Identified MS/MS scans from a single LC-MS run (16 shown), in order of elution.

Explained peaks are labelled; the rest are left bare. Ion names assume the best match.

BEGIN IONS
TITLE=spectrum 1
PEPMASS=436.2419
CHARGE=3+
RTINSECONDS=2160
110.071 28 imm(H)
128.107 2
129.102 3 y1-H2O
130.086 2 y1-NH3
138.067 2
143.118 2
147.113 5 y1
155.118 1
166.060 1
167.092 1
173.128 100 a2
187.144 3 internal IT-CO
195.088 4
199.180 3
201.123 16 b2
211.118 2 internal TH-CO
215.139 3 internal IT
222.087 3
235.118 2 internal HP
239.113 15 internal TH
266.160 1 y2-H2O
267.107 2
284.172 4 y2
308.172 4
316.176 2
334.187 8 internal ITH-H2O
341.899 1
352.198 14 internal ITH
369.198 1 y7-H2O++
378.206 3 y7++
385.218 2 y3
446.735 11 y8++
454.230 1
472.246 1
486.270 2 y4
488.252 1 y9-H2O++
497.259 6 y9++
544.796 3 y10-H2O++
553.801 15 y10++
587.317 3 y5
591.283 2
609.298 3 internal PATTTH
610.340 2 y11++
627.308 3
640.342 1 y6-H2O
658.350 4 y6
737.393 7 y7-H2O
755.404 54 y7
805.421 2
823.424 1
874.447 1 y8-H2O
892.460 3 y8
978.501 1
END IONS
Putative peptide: SLITHPATTTHK (very high, 99%)
Share of listed intensity explained: 90%

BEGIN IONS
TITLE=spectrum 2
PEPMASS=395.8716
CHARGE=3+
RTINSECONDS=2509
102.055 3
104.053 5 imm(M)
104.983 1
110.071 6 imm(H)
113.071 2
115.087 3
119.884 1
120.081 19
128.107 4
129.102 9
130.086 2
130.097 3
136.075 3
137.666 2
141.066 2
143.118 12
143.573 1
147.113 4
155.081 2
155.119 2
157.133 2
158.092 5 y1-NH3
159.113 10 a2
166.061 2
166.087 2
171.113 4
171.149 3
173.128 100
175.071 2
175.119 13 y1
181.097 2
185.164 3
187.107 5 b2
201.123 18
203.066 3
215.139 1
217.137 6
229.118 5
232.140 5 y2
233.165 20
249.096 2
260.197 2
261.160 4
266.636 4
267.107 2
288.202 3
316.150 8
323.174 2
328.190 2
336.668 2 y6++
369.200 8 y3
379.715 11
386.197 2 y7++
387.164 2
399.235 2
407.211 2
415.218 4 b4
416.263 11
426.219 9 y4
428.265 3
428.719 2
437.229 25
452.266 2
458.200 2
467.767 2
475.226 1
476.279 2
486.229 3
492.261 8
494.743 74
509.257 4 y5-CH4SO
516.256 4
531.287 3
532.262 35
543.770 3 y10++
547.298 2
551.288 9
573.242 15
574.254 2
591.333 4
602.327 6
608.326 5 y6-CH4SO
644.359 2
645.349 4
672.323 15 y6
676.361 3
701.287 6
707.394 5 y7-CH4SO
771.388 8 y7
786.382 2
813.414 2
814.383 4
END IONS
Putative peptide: VSDIVVM[Oxidation]GHGR (very high, 99%)
Share of listed intensity explained: 18%
Likely interfering peptide: SLDDRADQIR (3+, m/z 396.87): b2 (201.123), y2 (288.202), b3 (316.150), y3 (416.263), y4 (531.287), y5 (602.327)

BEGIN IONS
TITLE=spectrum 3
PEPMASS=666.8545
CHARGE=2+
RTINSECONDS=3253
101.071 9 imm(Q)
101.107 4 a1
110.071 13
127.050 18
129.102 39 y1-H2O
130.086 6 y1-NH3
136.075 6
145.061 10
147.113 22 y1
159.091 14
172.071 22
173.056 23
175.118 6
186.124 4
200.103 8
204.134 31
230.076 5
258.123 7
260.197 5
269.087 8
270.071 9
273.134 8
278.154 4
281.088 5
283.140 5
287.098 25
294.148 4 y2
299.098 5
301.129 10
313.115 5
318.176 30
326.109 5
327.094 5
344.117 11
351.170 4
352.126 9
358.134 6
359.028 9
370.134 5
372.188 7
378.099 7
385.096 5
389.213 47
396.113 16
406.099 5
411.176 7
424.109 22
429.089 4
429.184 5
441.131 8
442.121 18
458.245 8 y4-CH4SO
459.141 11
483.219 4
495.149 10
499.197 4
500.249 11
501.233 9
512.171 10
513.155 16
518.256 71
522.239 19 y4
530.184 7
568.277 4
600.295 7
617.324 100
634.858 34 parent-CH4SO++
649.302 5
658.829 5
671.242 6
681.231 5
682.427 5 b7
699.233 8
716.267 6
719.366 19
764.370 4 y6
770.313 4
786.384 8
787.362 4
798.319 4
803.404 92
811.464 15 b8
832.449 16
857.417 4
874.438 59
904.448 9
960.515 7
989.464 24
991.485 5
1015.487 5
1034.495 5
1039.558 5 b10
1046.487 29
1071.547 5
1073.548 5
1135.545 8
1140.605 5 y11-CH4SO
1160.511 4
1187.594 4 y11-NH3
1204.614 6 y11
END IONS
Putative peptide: KAGAQLLEPMM[Oxidation]K (high, 85%)
Share of listed intensity explained: 15%
Likely interfering peptide: GDNGDAWVEANGK (2+, m/z 666.79): b2 (173.056), y2 (204.134), b3 (287.098), y3 (318.176), b4 (344.117), y4 (389.213), y5 (518.256), b6 (530.184), y6 (617.324), b7 (716.267), y7 (803.404), y8 (874.438), y9 (989.464), y10 (1046.487)

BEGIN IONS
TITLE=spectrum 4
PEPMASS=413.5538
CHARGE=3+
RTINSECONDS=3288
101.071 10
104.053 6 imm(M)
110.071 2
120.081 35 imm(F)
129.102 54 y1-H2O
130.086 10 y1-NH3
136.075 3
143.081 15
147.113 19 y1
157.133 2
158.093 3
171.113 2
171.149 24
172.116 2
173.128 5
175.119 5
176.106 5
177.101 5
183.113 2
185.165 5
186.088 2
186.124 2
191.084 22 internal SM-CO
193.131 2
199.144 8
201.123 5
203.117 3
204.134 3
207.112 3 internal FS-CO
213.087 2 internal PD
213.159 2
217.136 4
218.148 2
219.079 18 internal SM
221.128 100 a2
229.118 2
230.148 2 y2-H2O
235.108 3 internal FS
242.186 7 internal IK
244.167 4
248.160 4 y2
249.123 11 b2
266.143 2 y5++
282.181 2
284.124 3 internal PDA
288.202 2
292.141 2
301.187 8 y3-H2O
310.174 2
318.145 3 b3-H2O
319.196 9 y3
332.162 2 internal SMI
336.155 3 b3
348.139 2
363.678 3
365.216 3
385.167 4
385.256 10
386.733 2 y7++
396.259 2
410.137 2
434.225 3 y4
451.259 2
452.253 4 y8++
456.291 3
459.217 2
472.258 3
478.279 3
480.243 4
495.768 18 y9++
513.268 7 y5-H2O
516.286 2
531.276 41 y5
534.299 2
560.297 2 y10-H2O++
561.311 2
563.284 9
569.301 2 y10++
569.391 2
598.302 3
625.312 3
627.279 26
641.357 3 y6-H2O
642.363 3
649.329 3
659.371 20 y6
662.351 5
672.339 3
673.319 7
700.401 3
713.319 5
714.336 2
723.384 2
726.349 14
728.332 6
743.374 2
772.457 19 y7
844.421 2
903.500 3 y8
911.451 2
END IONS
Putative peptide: TFSMIKPDATK (very high, 99%)
Share of listed intensity explained: 61%

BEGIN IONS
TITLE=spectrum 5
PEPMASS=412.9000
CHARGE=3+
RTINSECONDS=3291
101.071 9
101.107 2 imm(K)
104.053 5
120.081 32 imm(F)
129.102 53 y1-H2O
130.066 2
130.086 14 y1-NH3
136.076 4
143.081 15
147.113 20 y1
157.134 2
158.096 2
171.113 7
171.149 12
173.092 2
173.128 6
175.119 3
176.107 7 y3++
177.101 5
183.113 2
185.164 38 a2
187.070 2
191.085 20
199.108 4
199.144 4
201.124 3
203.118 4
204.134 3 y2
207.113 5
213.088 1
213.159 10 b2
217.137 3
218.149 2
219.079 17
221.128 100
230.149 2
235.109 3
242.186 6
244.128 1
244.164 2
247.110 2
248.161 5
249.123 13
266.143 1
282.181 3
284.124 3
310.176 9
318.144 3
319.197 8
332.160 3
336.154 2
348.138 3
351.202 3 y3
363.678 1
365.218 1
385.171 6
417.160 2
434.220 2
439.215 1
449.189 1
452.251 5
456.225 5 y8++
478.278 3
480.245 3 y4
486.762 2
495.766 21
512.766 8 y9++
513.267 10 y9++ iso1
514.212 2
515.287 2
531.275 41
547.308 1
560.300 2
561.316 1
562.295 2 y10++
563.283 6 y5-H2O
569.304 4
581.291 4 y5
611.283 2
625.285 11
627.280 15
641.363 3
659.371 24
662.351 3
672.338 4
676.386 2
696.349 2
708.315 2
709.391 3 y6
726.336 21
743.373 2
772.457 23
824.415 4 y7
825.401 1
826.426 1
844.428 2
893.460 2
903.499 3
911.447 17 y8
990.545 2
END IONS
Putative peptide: IVISDKTEFGK (very high, 99%)
Share of listed intensity explained: 31%
Likely interfering peptide: TFSMIKPDATK (3+, m/z 413.55): y2 (248.161), b2 (249.123), y3 (319.197), b3 (336.154), y5 (531.275), y6 (659.371), y7 (772.457), y8 (903.499)

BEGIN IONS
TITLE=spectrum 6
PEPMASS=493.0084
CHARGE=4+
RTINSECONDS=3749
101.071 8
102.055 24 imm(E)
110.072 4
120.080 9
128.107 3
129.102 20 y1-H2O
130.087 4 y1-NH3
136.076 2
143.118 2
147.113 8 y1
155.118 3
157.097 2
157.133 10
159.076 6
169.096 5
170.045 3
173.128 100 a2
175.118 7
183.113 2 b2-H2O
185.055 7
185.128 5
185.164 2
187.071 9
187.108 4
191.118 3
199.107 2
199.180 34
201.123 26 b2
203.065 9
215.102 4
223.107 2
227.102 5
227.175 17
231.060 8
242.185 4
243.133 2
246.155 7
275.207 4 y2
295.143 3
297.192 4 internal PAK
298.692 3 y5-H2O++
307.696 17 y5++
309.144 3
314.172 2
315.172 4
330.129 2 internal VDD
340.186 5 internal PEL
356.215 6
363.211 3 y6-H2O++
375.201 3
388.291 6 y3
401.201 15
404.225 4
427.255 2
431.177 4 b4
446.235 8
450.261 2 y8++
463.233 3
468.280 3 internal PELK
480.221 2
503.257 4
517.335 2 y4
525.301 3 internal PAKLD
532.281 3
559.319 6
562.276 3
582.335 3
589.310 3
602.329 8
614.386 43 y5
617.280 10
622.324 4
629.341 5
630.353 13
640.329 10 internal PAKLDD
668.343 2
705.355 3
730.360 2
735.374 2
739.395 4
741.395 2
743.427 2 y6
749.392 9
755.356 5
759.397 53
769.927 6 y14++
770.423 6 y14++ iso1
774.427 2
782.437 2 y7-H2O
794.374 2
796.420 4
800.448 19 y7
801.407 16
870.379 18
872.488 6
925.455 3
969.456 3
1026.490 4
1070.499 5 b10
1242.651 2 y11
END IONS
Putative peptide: TVDDPAKLDDVGEPELKK (very high, 99%)
Share of listed intensity explained: 43%
Likely interfering peptide: IIEAIAEAR (2+, m/z 493.29): y1 (175.118), b2 (227.175), y2 (246.155), b3 (356.215), y3 (375.201), b4 (427.255), y4 (446.235), y5 (559.319), y6 (630.353), y7 (759.397)

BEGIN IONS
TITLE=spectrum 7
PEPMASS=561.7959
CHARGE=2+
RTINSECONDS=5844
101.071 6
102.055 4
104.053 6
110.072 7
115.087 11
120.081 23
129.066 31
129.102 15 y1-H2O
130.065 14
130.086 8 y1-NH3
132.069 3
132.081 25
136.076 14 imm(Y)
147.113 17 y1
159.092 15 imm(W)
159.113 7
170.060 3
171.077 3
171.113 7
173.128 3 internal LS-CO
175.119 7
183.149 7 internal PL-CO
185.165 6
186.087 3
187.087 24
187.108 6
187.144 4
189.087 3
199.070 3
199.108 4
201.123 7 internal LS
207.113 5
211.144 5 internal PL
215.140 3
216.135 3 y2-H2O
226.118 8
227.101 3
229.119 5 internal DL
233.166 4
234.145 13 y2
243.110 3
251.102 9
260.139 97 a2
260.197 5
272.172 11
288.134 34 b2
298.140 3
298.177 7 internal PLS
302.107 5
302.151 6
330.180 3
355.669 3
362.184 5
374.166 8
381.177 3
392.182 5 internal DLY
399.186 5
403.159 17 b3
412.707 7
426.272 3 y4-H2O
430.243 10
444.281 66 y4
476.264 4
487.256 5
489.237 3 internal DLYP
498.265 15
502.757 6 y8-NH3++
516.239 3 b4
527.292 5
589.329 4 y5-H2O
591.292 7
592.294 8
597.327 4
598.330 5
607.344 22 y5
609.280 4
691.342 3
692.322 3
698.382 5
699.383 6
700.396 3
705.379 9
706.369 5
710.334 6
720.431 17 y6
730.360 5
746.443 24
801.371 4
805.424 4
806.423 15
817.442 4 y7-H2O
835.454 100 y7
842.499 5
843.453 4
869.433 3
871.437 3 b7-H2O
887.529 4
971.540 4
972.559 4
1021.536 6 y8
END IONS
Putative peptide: TWDLYPLSK (very high, 99%)
Share of listed intensity explained: 51%

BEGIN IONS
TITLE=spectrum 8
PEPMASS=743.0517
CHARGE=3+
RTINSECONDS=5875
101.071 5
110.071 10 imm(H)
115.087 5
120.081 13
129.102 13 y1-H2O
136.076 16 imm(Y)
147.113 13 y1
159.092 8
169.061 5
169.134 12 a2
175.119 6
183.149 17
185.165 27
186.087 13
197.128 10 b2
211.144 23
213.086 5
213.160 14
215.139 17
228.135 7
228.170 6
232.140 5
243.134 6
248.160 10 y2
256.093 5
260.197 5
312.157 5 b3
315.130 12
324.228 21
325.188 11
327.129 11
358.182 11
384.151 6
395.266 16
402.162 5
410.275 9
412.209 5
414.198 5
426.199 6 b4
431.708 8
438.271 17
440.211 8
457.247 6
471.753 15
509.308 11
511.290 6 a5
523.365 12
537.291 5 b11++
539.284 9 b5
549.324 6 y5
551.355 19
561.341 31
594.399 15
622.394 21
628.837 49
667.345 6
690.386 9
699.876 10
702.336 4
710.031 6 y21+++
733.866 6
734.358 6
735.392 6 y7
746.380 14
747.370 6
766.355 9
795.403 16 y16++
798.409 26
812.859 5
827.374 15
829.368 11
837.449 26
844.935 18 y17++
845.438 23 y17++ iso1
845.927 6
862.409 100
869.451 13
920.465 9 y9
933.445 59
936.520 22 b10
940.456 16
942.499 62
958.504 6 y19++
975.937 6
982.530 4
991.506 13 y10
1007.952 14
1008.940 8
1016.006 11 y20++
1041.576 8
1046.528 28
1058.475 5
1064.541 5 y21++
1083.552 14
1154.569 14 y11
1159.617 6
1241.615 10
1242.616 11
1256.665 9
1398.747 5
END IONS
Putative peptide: VPDNIVGAIGHYANAADTSITK (very high, 99%)
Share of listed intensity explained: 20%
Likely interfering peptide: GGLPLLAPM[Oxidation]SEVAGR (2+, m/z 742.40): y1 (175.119), b3 (228.135), y2 (232.140), b4 (325.188), b5 (438.271), b6 (551.355), b7 (622.394), y8 (862.409), y9 (933.445), y10 (1046.528), y11 (1159.617), y12 (1256.665)

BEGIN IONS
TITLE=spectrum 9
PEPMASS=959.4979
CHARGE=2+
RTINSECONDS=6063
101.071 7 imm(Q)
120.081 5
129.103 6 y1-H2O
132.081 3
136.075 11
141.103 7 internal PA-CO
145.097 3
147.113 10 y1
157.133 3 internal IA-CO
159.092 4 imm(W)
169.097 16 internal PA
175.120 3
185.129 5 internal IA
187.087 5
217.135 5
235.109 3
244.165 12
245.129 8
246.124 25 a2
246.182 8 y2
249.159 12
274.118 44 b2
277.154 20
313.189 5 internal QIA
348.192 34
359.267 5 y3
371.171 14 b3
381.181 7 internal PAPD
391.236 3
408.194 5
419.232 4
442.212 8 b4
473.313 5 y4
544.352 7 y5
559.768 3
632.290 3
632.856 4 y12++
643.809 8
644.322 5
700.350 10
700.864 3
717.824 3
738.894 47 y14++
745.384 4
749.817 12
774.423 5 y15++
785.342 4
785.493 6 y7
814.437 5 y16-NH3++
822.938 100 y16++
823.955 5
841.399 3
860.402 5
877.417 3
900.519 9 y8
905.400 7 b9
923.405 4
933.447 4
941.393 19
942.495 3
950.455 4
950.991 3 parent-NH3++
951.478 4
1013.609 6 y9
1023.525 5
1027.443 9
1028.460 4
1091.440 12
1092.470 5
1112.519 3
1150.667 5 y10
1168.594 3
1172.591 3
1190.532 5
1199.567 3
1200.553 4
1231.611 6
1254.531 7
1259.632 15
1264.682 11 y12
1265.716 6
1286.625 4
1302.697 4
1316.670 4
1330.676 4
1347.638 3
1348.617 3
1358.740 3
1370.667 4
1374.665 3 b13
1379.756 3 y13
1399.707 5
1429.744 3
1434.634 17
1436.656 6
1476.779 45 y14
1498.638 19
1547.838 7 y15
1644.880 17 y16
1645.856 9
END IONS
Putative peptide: SWPAPDGGHIDQIANLVK (very high, 99%)
Share of listed intensity explained: 53%

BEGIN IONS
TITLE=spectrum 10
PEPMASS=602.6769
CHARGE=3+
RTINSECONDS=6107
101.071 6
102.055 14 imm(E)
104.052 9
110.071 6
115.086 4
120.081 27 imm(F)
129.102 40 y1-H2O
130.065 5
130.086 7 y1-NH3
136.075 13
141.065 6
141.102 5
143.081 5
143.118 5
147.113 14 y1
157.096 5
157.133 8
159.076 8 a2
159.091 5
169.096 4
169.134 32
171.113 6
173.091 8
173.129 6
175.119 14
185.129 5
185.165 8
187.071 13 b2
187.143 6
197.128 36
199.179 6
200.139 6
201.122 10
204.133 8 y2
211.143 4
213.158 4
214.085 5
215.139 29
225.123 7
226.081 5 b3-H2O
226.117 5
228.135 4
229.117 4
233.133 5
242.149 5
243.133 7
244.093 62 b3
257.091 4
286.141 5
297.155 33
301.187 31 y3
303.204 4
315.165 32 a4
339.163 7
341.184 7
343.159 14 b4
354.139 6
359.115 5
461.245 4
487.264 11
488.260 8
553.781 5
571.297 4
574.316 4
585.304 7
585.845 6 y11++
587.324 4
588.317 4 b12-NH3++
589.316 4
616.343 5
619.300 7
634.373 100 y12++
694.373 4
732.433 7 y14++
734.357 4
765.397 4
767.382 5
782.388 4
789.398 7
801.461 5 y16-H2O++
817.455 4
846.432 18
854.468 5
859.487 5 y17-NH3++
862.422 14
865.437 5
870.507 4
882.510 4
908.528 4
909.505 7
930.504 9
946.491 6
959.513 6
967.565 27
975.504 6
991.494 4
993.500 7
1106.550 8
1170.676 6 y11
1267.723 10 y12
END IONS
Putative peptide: ADGVPVPPAFKLEALPGK (high, 90%)
Share of listed intensity explained: 41%; From protein: P-type Zn(2+) transporter (RL4262, Q1MBD2)

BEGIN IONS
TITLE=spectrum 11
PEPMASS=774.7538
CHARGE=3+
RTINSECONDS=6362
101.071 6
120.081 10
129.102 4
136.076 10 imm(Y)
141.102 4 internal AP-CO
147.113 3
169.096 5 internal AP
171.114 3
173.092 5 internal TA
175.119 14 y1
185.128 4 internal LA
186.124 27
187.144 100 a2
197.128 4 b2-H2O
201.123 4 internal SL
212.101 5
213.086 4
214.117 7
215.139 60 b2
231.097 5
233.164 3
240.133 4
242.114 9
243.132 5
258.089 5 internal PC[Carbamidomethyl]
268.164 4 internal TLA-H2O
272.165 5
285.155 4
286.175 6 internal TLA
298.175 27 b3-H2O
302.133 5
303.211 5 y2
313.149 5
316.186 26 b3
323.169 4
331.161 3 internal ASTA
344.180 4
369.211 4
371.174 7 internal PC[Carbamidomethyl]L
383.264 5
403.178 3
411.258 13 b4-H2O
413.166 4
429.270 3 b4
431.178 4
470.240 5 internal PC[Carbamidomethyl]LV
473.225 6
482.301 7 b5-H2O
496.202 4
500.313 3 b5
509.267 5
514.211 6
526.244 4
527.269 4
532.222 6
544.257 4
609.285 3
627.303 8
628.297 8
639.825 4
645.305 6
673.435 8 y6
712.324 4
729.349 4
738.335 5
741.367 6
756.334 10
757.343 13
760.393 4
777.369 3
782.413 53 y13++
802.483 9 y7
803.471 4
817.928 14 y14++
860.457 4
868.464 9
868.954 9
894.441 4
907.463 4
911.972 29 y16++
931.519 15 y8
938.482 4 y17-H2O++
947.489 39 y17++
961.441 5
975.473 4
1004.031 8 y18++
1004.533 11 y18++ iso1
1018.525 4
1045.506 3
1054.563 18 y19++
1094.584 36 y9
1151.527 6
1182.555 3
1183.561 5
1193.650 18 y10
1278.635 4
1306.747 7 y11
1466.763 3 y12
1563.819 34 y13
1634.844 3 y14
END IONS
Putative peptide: TLTLASTAPC[Carbamidomethyl]LVYEEGSLIKR (very high, 99%)
Share of listed intensity explained: 66%

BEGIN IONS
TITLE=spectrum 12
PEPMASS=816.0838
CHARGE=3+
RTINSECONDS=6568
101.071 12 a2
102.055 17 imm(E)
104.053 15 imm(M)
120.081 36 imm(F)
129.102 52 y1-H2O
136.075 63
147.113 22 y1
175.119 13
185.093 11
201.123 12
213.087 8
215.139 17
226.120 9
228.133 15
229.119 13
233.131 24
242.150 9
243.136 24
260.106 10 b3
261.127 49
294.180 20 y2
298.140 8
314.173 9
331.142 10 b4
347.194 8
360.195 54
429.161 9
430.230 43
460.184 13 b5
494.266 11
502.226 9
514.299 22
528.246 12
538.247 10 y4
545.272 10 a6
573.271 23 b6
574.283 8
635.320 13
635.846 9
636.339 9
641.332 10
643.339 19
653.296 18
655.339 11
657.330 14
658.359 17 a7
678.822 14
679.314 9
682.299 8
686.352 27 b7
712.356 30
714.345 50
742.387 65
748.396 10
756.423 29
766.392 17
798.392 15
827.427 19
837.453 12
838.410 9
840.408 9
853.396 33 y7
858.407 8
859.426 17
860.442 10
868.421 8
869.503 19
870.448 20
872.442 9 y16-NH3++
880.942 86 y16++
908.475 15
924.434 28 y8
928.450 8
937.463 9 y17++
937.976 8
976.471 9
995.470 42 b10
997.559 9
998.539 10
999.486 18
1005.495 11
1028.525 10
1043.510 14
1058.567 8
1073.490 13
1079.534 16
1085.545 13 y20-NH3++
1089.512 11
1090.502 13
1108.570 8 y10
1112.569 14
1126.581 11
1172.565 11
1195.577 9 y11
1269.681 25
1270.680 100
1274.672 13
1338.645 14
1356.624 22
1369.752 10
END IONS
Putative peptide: AGMAELLPPDKQSIAASIDEDFK (high, 90%)
Share of listed intensity explained: 28%
Likely interfering peptide: LEYGLYEVESATNDFGPQPGEK (3+, m/z 815.05): b2 (243.136), y4 (430.230), y6 (655.339), y7 (712.356), y8 (859.426)

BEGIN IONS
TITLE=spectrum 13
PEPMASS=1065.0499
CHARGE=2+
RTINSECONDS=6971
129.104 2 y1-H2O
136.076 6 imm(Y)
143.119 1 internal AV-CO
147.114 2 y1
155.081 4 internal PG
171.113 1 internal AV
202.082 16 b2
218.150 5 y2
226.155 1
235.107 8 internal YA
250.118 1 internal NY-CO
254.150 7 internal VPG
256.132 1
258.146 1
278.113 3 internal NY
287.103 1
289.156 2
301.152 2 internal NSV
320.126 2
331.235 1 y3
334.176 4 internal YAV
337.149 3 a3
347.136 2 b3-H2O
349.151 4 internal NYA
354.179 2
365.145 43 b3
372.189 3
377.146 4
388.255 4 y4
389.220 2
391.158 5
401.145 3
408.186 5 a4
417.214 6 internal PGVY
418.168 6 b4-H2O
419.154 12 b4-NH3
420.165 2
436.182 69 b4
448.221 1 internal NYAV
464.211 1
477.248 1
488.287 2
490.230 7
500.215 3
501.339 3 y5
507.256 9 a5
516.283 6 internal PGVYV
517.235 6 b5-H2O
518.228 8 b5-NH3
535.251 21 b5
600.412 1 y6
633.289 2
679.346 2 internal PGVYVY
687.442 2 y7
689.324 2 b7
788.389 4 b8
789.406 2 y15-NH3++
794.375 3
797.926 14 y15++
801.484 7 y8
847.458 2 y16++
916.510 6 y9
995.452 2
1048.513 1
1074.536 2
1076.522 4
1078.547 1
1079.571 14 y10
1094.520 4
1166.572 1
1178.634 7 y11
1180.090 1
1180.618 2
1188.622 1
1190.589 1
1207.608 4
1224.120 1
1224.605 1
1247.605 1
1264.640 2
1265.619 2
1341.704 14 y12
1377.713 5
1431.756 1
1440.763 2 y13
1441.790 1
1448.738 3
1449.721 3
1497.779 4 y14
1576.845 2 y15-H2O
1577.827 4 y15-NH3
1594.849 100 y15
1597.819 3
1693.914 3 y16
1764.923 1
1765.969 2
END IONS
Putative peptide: SNYAVPGVYVYDNSVLGIAK (very high, 99%)
Share of listed intensity explained: 82%; From protein: Glucose-1-phosphate thymidylyltransferase (RL0795, Q1ML65)

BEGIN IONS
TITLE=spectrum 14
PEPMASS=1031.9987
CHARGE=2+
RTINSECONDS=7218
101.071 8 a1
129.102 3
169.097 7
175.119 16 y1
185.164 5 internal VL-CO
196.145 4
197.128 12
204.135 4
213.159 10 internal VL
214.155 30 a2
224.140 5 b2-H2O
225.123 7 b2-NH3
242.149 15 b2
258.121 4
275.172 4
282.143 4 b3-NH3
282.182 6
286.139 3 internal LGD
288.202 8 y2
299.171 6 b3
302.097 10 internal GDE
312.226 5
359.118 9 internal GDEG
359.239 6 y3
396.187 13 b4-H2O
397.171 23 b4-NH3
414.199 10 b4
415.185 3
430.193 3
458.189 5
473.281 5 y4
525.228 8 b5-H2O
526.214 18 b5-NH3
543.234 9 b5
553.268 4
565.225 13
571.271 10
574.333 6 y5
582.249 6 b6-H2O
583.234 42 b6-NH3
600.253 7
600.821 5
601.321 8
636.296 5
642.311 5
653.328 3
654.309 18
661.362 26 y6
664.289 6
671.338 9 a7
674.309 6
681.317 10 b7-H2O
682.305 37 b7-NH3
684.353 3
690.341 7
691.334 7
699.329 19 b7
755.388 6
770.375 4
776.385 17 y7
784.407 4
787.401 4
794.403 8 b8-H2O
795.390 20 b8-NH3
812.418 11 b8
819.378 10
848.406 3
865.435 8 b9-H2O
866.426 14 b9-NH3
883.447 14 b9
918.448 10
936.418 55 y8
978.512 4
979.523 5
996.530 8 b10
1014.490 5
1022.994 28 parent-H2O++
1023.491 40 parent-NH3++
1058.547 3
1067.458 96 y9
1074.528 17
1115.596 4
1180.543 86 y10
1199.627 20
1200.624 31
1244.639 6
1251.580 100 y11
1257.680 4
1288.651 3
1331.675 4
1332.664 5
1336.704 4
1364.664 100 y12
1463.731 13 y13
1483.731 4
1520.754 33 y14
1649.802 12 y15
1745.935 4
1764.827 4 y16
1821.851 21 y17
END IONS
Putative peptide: QLGDEGVLALMC[Carbamidomethyl]DSTNALR (very high, 99%)
Share of listed intensity explained: 76%
Likely interfering peptide: AWSSELLTATNLSEEQMPALVEGTEQAGK (3+, m/z 1030.84): y2 (204.135), b2 (258.121), y3 (275.172), b6 (674.309), y7 (690.341), b7 (787.401), y8 (819.378), y9 (918.448), y12 (1199.627)

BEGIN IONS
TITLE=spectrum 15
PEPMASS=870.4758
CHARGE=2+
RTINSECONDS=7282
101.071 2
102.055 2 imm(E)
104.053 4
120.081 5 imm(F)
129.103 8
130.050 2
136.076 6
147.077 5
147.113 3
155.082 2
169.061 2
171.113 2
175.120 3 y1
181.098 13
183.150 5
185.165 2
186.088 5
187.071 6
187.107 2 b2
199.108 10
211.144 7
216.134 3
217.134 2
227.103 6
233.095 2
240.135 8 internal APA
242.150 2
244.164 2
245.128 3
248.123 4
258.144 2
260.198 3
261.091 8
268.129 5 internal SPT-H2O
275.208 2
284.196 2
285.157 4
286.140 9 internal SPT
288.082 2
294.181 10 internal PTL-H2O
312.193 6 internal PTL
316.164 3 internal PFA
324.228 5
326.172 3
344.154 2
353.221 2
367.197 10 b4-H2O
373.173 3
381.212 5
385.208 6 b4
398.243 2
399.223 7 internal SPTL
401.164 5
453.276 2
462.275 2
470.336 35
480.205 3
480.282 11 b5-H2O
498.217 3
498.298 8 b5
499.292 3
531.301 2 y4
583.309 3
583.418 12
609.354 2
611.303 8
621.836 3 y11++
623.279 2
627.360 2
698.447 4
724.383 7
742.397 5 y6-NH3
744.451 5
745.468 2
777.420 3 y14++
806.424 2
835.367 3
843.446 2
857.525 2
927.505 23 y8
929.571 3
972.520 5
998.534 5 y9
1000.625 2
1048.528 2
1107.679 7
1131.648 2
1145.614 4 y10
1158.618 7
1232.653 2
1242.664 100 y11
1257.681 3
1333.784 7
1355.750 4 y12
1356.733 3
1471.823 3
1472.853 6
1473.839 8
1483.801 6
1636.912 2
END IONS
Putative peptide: VSPTLPFAPAVEIGWR (very high, 99%)
Share of listed intensity explained: 43%

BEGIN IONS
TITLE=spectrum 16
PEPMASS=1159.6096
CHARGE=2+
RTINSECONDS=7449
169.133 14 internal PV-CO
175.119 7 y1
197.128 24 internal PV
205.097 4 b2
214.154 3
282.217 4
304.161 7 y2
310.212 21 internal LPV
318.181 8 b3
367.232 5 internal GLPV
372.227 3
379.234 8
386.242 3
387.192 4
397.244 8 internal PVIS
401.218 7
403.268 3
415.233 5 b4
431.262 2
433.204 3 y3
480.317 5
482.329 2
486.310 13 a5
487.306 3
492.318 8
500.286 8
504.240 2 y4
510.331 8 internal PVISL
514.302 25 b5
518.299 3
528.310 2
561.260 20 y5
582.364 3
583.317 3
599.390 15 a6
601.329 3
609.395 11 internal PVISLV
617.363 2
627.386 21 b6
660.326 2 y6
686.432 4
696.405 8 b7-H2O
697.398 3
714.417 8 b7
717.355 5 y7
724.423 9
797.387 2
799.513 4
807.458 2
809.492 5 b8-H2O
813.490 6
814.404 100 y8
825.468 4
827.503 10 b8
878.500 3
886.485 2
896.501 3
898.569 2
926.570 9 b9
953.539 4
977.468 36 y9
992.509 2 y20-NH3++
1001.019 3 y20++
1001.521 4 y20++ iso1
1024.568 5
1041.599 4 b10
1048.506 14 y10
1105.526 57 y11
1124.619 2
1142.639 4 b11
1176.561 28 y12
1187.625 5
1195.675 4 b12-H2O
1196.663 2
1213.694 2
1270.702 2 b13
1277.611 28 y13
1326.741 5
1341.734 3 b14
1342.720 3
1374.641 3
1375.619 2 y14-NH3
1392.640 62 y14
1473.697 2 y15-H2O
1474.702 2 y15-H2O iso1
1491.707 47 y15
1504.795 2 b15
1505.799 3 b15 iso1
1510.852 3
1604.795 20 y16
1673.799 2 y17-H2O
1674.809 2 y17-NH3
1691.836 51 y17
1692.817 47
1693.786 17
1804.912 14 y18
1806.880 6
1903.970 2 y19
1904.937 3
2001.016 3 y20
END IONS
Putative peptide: FGLPVISLVDTAGAYPGVGAEER (very high, 99%)
Share of listed intensity explained: 77%

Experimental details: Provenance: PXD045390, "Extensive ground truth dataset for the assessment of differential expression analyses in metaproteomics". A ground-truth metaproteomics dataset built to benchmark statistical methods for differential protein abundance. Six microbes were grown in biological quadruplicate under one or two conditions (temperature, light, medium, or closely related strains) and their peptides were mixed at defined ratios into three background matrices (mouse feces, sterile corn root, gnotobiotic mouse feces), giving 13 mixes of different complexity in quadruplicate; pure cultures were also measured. Protein digestion was performed with trypsin. The fragmentation method was HCD, and the measurements were made on Orbitrap Exploris 480.